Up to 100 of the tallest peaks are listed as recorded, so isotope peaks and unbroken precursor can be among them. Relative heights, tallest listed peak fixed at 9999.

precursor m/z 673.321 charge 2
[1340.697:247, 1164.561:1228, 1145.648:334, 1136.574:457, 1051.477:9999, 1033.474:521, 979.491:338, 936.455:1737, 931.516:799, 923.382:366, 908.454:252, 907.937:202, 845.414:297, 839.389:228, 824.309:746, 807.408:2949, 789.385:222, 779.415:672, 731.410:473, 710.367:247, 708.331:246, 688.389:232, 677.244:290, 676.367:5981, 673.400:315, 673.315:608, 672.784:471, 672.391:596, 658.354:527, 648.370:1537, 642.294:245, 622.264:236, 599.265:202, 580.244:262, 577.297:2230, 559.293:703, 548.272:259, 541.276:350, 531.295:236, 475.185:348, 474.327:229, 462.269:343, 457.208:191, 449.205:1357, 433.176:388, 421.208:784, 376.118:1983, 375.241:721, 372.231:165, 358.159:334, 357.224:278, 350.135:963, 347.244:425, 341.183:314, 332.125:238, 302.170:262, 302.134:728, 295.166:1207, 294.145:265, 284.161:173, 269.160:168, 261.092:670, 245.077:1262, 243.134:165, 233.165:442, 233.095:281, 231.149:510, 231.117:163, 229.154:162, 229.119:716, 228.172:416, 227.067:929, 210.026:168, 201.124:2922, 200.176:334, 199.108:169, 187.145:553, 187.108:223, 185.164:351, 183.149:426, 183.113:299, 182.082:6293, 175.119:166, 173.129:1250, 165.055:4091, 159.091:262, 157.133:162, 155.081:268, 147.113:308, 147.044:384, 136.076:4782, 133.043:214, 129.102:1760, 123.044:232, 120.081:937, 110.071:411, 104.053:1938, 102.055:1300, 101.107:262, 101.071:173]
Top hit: KVFSDVMEDLY, almost certain
Molecular formula: C61H92N12O20S; Bonds covered: 9 of 10; Taxon: Homo sapiens; Measured neutral mass: 1344.627 Da; Specificity: one end was not made by the enzyme
Ions assigned:
101.11	a1
102.06	immonium E
104.05	immonium M
120.08	immonium F
136.08	immonium Y
182.08	y1
200.18	a2
201.12	internal-DL-CO
227.07	internal-ED-H2O
228.17	b2
229.12	internal-DL
231.12	internal-VM
233.10	internal-ME-CO
245.08	internal-ED
261.09	internal-ME
295.17	y2
302.13	internal-SDV
332.13	internal-FSD-H2O
347.24	a3
350.14	internal-FSD
357.22	b3-H2O
358.16	internal-EDL
375.24	b3
376.12	internal-MED
433.18	internal-SDVM
449.21	internal-VFSD
462.27	b4
475.19	internal-DVME
559.29	b5-H2O
577.30	b5
648.37	a6
658.35	b6-H2O
676.37	b6
779.42	a7
807.41	b7
908.45	a8
936.46	b8
1033.47	b9-H2O
1051.48	b9
1136.57	a10
1164.56	b10

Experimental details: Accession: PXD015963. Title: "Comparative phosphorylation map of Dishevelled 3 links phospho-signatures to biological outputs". Biological source: Homo sapiens. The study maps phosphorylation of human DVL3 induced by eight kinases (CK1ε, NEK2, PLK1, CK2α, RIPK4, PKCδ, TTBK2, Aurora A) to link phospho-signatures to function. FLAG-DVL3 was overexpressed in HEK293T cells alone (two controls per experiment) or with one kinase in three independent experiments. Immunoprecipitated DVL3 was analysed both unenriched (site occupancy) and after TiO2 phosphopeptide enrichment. Sample details: strain: HEK293T; material: cells, anti-FLAG immunoprecipitate (DVL3 gel band); genotype: FLAG-DVL3 overexpression; treatment: control (empty vector pcDNA3); extract: unenriched digest. The peptides result from digestion with trypsin. The mass spectrometer used was LTQ Orbitrap Elite, with HCD as the fragmentation method.